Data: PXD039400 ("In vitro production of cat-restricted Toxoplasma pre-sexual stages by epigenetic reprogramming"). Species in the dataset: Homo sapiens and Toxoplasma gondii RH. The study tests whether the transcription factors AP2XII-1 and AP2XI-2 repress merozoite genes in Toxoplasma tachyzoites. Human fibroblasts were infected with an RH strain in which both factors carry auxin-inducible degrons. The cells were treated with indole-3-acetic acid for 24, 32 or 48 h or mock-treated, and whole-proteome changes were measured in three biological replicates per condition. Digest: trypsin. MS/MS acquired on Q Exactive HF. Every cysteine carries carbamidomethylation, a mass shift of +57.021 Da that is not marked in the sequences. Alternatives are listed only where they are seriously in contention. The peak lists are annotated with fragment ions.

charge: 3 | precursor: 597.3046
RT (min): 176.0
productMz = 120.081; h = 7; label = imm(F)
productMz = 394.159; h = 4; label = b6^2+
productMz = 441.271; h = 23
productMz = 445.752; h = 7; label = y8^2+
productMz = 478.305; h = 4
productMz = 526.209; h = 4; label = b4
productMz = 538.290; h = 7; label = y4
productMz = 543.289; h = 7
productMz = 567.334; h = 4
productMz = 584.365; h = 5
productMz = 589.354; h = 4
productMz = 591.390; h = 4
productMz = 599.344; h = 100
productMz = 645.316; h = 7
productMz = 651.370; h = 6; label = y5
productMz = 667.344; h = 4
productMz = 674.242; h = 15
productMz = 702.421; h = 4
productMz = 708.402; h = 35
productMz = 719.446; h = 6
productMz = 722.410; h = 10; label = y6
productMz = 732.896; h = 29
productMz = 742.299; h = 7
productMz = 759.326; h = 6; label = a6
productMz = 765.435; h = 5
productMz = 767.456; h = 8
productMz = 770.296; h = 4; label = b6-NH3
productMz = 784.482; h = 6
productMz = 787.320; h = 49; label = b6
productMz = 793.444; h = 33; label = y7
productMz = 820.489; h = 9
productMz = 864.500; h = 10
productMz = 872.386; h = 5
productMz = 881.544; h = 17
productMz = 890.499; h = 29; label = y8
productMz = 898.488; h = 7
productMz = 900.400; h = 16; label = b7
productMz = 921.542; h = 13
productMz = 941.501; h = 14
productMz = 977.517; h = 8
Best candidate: ICDHFNIPAAIEYVK
Confidence: 99%
Other contenders: none
PTMs: only the fixed ones; Error: +2.8 ppm